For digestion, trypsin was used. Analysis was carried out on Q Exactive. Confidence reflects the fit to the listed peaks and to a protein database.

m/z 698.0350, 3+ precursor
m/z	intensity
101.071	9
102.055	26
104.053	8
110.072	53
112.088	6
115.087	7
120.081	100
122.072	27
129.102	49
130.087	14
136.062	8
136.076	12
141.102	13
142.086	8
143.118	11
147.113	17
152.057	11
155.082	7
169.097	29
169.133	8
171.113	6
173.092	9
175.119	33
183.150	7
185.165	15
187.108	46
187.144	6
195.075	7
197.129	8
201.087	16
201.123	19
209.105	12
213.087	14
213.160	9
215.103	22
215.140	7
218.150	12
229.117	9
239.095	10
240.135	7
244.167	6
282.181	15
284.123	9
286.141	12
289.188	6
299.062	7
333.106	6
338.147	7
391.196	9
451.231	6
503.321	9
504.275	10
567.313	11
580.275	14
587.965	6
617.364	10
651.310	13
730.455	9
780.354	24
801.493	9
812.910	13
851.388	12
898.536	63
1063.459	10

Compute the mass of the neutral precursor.
With 1.00728 as the proton mass, (m/z − 1.00728) × 3 = 2091.083 Da.

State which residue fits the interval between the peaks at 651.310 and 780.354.
gap=129.044; residue=glutamate (E); residue mass=129.043

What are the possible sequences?
  HAELEAEAETLPALLLSER	99%

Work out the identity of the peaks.
| m/z | ion |
|---|---|
| 102.055 | E immonium |
| 110.072 | H immonium |
| 112.088 | R-NH3 immonium |
| 175.119 | y1 |
| 209.105 | b2 |
| 282.181 | int LPA |
| 338.147 | b3 |
| 391.196 | y3 |
| 451.231 | b4 |
| 504.275 | y4 |
| 580.275 | b5 |
| 617.364 | y5 |
| 651.310 | b6 |
| 730.455 | y6 |
| 780.354 | b7 |
| 801.493 | y7 |
| 851.388 | b8 |
| 898.536 | y8 |
| 1063.459 | b10-H2O |

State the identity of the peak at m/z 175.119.
m/z 175.119 corresponds to y1, i.e. the last residue (R), charge 1+.

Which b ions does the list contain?
b2, b3, b4, b5, b6, b7 and b8.

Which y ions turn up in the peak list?
y1, y3, y4, y5, y6, y7 and y8.